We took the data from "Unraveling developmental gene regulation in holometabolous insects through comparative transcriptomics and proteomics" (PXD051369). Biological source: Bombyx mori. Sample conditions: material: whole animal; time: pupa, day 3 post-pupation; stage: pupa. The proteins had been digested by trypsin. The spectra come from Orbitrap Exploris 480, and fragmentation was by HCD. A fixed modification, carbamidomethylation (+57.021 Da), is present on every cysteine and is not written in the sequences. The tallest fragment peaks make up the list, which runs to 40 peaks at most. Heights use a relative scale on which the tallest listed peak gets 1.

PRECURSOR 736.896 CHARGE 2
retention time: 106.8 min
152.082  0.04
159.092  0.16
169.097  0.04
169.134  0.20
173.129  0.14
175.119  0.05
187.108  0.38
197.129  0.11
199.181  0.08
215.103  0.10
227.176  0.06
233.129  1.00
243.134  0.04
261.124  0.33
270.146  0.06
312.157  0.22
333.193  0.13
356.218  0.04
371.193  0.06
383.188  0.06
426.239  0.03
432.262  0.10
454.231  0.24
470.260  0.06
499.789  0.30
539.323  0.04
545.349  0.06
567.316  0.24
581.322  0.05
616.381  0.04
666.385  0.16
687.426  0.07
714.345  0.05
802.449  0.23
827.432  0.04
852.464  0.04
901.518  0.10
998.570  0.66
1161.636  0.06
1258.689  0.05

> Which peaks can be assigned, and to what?
y2+ +WK 333.193
y3+ +V 432.262
y4+ +I 545.349
y5+ +A 616.381
y6+ +A 687.426
y7+ +D 802.449
y8+ +V 901.518
y9+ +P 998.570
y9++ 499.789
y10+ +Y 1161.636
y10++ 581.322
y11+ +P 1258.689
b2+ +DV 215.103
b3+ +P 312.157
a2+ 187.108
int VP-CO 169.134
int VP 197.129
int PY-CO 233.129
int PY 261.124
int DAAI 371.193
int PVDAA 454.231
int PVDAAI 567.316
Imm-W 159.092

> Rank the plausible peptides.
DVPYPVDAAIVWK [very high, 99%]

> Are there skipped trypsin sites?
None present.

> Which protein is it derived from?
Peptidase metallopeptidase domain-containing protein (A0A8R2AHF3), residues 447 to 459.

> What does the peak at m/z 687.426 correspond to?
The signal at m/z 687.426 is annotated y6+: the last 6 residues (AAIVWK), charge 1+.

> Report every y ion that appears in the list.
y2, y3, y4, y5, y6, y7, y8, y9, y10 and y11.